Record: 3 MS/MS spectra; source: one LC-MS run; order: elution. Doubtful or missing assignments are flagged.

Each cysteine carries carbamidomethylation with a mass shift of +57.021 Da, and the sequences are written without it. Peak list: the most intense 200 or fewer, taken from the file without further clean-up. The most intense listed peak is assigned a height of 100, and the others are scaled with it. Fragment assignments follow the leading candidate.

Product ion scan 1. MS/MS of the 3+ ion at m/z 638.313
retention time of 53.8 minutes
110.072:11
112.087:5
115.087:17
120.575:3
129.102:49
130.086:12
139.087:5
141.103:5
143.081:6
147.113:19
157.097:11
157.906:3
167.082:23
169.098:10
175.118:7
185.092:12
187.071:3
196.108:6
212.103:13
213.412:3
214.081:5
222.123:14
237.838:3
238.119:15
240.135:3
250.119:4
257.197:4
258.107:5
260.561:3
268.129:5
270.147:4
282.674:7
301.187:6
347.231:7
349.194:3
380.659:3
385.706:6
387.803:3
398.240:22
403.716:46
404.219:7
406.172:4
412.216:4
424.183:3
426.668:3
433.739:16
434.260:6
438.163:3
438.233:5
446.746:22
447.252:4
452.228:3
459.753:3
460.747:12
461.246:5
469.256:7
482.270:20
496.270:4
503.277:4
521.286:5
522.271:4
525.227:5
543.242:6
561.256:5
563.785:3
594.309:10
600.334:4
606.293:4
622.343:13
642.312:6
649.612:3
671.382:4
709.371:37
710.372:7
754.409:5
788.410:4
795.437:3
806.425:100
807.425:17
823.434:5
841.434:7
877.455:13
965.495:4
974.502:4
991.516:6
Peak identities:
* 147.11 = y1
* 347.23 = y3
* 434.26 = y4
* 521.29 = y5
* 622.34 = y6
* 709.37 = y7
* 806.43 = y8
* 403.72 = y8 2+
* 877.46 = y9
* 974.50 = y10
* 257.20 = b2
* 129.10 = b2 2+
* 600.33 = b5
* 671.38 = b6
* 130.09 = y1-NH3
* 503.28 = y5-H2O
* 788.41 = y8-H2O
* 522.27 = y11-H3PO4 2+
* 754.41 = b7-H2O
* 841.43 = b8-H3PO4
* 141.10 = int(PA-CO)
* 157.10 = int(PS-CO)
* 167.08 = int(PS-H2O)
* 169.10 = int(PA)
* 185.09 = int(PS)
* 187.07 = int(DA)
* 404.22 = y8 2+ M+1
* 710.37 = y7 M+1
* 807.43 = y8 M+1
Ranked matches: {"KKEVDATS(+79.97)PAPSTSSTVK": "95%"}

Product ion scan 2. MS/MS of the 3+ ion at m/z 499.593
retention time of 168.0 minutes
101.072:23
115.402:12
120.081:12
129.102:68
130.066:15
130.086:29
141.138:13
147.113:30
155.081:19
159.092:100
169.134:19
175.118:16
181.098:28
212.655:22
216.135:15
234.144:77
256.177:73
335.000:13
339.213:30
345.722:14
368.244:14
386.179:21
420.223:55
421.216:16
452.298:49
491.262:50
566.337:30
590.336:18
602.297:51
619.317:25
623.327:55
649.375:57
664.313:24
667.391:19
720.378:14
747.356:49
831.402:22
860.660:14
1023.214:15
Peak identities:
* 147.11 = y1
* 234.14 = y2
* 420.22 = y3
* 491.26 = y4
* 619.32 = y5
* 256.18 = b2
* 664.31 = b5
* 129.10 = y1-H2O
* 130.09 = y1-NH3
* 216.14 = y2-H2O
* 602.30 = y5-NH3
* 120.08 = b2-NH3 2+
* 339.21 = b3-H3PO4
* 452.30 = b4-H3PO4
* 566.34 = b5-H3PO4
* 667.39 = b6-H3PO4
* 747.36 = b6-H2O
* 386.18 = int(QAW)
* 101.07 = Imm-Q
* 159.09 = Imm-W
Ranked matches: {"RVT(+79.97)LNTLQAWSK": "99%"}

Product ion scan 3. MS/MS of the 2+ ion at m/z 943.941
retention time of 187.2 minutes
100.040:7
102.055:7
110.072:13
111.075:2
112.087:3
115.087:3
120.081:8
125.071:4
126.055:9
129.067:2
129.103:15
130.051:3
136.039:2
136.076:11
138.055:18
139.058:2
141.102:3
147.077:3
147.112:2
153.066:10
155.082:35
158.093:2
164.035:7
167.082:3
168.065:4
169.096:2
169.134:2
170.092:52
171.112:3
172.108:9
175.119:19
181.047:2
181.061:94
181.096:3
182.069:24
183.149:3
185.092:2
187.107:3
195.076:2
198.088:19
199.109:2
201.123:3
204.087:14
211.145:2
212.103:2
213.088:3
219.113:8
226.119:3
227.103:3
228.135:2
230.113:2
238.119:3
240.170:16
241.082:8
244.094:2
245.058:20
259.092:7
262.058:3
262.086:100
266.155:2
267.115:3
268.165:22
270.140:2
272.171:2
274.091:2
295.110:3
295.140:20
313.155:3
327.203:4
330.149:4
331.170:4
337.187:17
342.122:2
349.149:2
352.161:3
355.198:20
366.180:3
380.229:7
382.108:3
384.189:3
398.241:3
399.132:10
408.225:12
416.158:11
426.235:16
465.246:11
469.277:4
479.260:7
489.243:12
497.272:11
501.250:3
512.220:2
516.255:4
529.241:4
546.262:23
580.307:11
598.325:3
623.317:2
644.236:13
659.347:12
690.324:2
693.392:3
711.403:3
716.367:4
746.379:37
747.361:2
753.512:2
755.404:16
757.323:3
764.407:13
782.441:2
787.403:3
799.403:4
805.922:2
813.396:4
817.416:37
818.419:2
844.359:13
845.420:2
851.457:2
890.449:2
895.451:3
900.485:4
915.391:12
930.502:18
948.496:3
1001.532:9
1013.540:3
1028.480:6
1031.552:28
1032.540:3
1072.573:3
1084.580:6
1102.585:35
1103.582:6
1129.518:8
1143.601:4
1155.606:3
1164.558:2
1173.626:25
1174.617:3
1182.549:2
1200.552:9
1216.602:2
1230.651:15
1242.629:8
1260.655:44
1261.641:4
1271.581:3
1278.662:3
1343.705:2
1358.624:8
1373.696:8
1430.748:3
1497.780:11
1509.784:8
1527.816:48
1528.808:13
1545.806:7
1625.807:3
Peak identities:
* 175.12 = y1
* 342.12 = y2
* 644.24 = y6
* 757.32 = y7
* 844.36 = y8
* 915.39 = y9
* 1028.48 = y10
* 1129.52 = y11
* 1200.55 = y12
* 1271.58 = y13
* 1358.62 = y14
* 1625.81 = y17
* 813.40 = y17 2+
* 262.09 = b2
* 416.16 = b4
* 529.24 = b5
* 158.09 = y1-NH3
* 331.17 = y3-H3PO4
* 489.24 = y5-H3PO4
* 546.26 = y6-H3PO4
* 659.35 = y7-H3PO4
* 746.38 = y8-H3PO4
* 817.42 = y9-H3PO4
* 930.50 = y10-H3PO4
* 1031.55 = y11-H3PO4
* 1102.59 = y12-H3PO4
* 1182.55 = y12-H2O
* 1173.63 = y13-H3PO4
* 1260.66 = y14-H3PO4
* 1430.75 = y16-H3PO4
* 1527.82 = y17-H3PO4
* 764.41 = y17-H3PO4 2+
* 198.09 = b2-CH4SO
* 245.06 = b2-NH3
* 295.14 = b3-CH4SO
* 352.16 = b4-CH4SO
* 399.13 = b4-NH3
* 465.25 = b5-CH4SO
* 512.22 = b5-NH3
* 623.32 = b7-CH4SO
* 501.25 = a5
* 155.08 = int(PG)
* 171.11 = int(GL)
* 201.12 = int(LS)
* 212.10 = int(SAA-H2O)
* 228.14 = int(LGG)
* 230.11 = int(SAA)
* 268.17 = int(PGL)
* 355.20 = int(PGLS)
* 426.24 = int(PGLSA)
* 497.27 = int(PGLSAA)
* 112.09 = Imm-R-NH3
* 818.42 = y9-H3PO4 M+1
* 1103.58 = y12-H3PO4 M+1
* 1528.81 = y17-H3PO4 M+1
Ranked matches: {"NM(+15.99)PGLSAATLASLGGTSS(+79.97)R": "55%", "NM(+15.99)PGLSAATLASLGGTS(+79.97)SR": "35%"}
The fragments leave the site open.

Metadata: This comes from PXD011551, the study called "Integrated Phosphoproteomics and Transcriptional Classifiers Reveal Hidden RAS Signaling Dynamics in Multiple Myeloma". organism=Homo sapiens. Sample details: health: multiple myeloma; strain: MM.1S; extract: phosphopeptide enrichment (Fe3+-IMAC). Protease for the digest: trypsin. Spectra from Q Exactive Plus, fragmentation method HCD.